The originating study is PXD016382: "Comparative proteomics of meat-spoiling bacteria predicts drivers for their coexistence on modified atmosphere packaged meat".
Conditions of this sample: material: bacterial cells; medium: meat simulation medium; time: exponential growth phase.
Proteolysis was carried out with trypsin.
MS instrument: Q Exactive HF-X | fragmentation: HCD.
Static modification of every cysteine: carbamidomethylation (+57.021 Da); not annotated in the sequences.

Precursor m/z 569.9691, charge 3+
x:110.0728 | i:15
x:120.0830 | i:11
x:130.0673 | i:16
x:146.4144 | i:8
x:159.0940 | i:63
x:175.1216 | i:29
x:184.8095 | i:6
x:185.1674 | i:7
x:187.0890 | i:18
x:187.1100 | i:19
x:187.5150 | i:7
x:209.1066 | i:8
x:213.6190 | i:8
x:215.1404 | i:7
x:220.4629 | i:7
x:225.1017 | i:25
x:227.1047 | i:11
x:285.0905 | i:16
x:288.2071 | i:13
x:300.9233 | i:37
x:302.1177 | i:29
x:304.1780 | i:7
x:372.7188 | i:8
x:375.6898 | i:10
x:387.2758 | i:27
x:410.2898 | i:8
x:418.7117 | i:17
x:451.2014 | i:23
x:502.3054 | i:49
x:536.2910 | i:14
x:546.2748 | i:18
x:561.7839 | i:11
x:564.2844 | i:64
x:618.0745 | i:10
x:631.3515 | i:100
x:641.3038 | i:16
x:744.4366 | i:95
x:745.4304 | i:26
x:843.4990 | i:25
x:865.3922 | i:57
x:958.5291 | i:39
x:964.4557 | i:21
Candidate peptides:
  HSPEIWDVLEDVIR (0.99)
Elemental formula: C77H118N20O24; Calculated monoisotopic mass: 1706.8628 Da; Mass error: +13.3 ppm; Bonds covered: 11 of 13; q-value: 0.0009; From protein: DNA-directed RNA polymerase subunit beta' (rpoC, P77839); Position in protein: 393-406; Protein's organism: Brochothrix thermosphacta; Residues the ladder does not order: H1-S2, P3-E4
Ions assigned: 110.0728 [immonium H], 159.0940 [immonium W], 175.1216 [y1], 225.1017 [b2], 227.1047 [int(PE)], 288.2071 [y2], 302.1177 [int(WD)], 372.7188 [y6²⁺], 375.6898 [b6²⁺], 387.2758 [y3], 451.2014 [b4], 502.3054 [y4], 536.2910 [a5], 546.2748 [b5-H2O], 564.2844 [b5], 631.3515 [y5], 641.3038 [int(PEIWD)], 744.4366 [y6], 843.4990 [y7], 865.3922 [b7], 958.5291 [y8], 964.4557 [b8]